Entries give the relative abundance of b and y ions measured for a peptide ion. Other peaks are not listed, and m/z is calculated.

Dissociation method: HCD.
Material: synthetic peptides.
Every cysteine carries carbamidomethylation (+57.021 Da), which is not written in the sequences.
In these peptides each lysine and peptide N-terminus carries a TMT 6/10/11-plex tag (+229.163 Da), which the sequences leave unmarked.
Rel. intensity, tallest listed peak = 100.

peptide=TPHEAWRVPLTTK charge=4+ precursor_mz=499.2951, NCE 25
239.165(10) [y2++]
283.168(71) [b3++]
289.689(6) [y3++]
331.218(11) [b1]
347.690(67) [b4++]
369.868(6) [b7+++]
376.276(30) [y1]
383.208(22) [b5++]
394.758(3) [y5++]
402.891(15) [b8+++]
428.271(4) [b2]
435.242(21) [b9+++]
472.936(45) [b10+++]
476.248(2) [b6++]
477.323(52) [y2]
506.619(32) [b11+++]
522.342(5) [y7++]
522.970(1) [y11+++]
540.302(3) [b12+++]
554.298(3) [b7++]
555.321(4) [y12+++]
565.330(17) [b3]
578.371(45) [y3]
603.833(17) [b8++]
615.382(39) [y8++]
650.901(94) [y9++]
691.455(4) [y4]
708.901(35) [b10++]
715.422(100) [y10++]
759.425(11) [b11++]
783.951(4) [y11++]
788.508(5) [y5]

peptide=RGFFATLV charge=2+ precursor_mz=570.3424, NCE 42
118.086(22) [y1]
231.170(42) [y2]
369.218(63) [b4++]
386.271(24) [b1]
404.737(100) [b5++]
443.293(8) [b2]
455.261(76) [b6++]
511.803(15) [b7++]
590.361(19) [b3]
737.430(48) [b4]
808.467(48) [b5]
909.514(35) [b6]

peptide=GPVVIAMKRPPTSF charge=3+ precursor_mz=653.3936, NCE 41
166.086(9) [y1]
253.118(10) [y2]
287.192(49) [b1]
384.244(5) [b2]
451.219(12) [y4]
483.313(65) [b3]
548.271(68) [y5]
582.381(100) [b4]
627.904(26) [b8++]
632.358(8) [y9++]
688.900(10) [y10++]
695.465(24) [b5]
704.373(7) [y6]
705.955(8) [b9++]
738.434(9) [y11++]
766.502(19) [b6]
787.968(4) [y12++]
836.495(14) [y13++]
897.543(3) [b7]
1061.630(5) [y7]
1192.671(4) [y8]
1263.708(11) [y9]
1376.792(8) [y10]

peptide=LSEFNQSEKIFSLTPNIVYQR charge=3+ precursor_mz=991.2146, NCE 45
175.119(92) [y1]
303.178(17) [y2]
343.254(87) [b1]
430.286(57) [b2]
466.241(23) [y3]
559.329(100) [b3]
565.309(21) [y4]
678.393(25) [y5]
706.397(39) [b4]
761.419(15) [b9++]
792.436(16) [y6]
817.961(8) [b10++]
820.440(38) [b5]
889.489(39) [y7]
891.496(19) [b11++]
935.012(4) [b12++]
948.499(27) [b6]
990.537(11) [y8]
991.554(16) [b13++]
1035.531(11) [b7]
1164.573(17) [b8]
1190.653(15) [y10]
1337.721(16) [y11]
1450.805(6) [y12]

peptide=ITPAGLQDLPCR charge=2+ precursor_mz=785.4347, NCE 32
175.119(33) [y1]
335.150(2) [y2]
343.254(48) [b1]
432.202(19) [y3]
444.302(45) [b2]
545.286(100) [y4]
563.787(3) [y10++]
614.311(3) [y11++]
660.313(4) [y5]
669.413(10) [b5]
782.497(9) [b6]
788.372(3) [y6]
901.456(2) [y7]
910.556(4) [b7]
958.477(7) [y8]
1025.583(64) [b8]
1029.515(5) [y9]
1126.567(56) [y10]
1138.667(15) [b9]
1227.615(36) [y11]
1395.750(4) [b11]

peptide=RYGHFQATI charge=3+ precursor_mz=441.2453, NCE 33
132.102(17) [y1]
233.150(11) [y2]
372.211(24) [b4++]
432.245(7) [y4]
445.745(33) [b5++]
509.775(100) [b6++]
545.293(45) [b7++]
595.817(11) [b8++]
743.415(2) [b4]
890.483(2) [b5]

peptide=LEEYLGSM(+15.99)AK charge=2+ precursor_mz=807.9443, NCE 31
343.254(82) [b1]
376.276(71) [y1]
447.313(39) [y2]
472.297(76) [b2]
594.348(6) [y3]
601.339(84) [b3]
681.380(9) [y4]
738.402(80) [y5]
764.403(97) [b4]
851.486(48) [y6]
877.487(100) [b5]
934.508(30) [b6]
1014.549(27) [y7]
1021.540(21) [b7]
1143.592(29) [y8]
1168.576(18) [b8]
1239.613(10) [b9]
1272.634(37) [y9]

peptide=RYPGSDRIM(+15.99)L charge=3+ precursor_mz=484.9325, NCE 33
132.102(25) [y1]
193.639(50) [b1++]
275.171(25) [b2++]
453.238(100) [b6++]

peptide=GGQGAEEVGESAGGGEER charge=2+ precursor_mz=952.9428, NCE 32
175.119(69) [y1]
287.192(23) [b1]
304.162(100) [y2]
344.213(16) [b2]
472.272(45) [b3]
490.226(9) [y4]
529.293(21) [b4]
547.247(9) [y5]
600.330(26) [b5]
604.269(18) [y6]
675.306(15) [y7]
729.373(58) [b6]
762.338(61) [y8]
858.415(82) [b7]
948.402(52) [y10]
957.484(52) [b8]
1014.505(13) [b9]
1047.470(43) [y11]
1143.548(51) [b10]
1176.513(24) [y12]
1230.580(13) [b11]
1301.617(15) [b12]
1433.614(11) [y15]
1601.724(13) [b16]
1730.767(10) [b17]

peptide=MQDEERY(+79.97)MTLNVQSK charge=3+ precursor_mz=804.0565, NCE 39
361.211(22) [b1]
376.276(64) [y1]
463.308(48) [y2]
489.269(14) [b2]
509.745(11) [b6++]
591.366(37) [y3]
604.296(57) [b3]
631.260(8) [b7++]
690.435(19) [y4]
696.780(5) [b8++]
733.339(18) [b4]
747.304(6) [b9++]
774.894(6) [y10++]
804.478(100) [y5]
860.867(14) [b11++]
862.381(10) [b5]
903.937(6) [y12++]
917.562(6) [y6]

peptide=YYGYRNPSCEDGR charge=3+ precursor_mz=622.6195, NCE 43
175.119(32) [y1]
232.140(100) [y2]
347.167(10) [y3]
393.234(20) [b1]
410.666(2) [y7++]
466.745(11) [b5++]
476.210(4) [y4]
523.766(9) [b6++]
556.297(10) [b2]
613.318(24) [b3]
615.809(4) [b8++]
636.241(9) [y5]
723.273(10) [y6]
760.346(3) [b10++]
776.382(10) [b4]
817.859(7) [b11++]
820.325(22) [y7]
846.370(5) [b12++]
934.368(7) [y8]

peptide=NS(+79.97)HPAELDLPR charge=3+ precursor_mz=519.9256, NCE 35
175.119(37) [y1]
272.172(33) [y2]
324.639(26) [b3++]
344.213(25) [b1]
373.165(10) [b4++]
385.256(100) [y3]
408.684(15) [b5++]
455.753(65) [y8++]
473.205(14) [b6++]
500.283(45) [y4]
511.211(3) [b2]
587.261(9) [b8++]
613.367(54) [y5]
648.270(7) [b3]
742.409(86) [y6]
813.446(77) [y7]
910.499(38) [y8]

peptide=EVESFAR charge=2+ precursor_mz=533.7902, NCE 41
175.119(100) [y1]
246.156(10) [y2]
359.213(45) [b1]
393.224(6) [y3]
458.281(33) [b2]
480.257(46) [y4]
587.324(67) [b3]
609.299(11) [y5]
674.356(93) [b4]
708.367(38) [y6]
821.424(27) [b5]

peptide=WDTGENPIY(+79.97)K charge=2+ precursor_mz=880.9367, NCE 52
376.276(38) [y1]
416.250(40) [b1]
531.276(100) [b2]
619.305(14) [y2]
632.324(20) [b3]
689.346(23) [b4]
732.389(3) [y3]
818.388(17) [b5]
829.442(5) [y4]
932.431(10) [b6]
1029.484(2) [b7]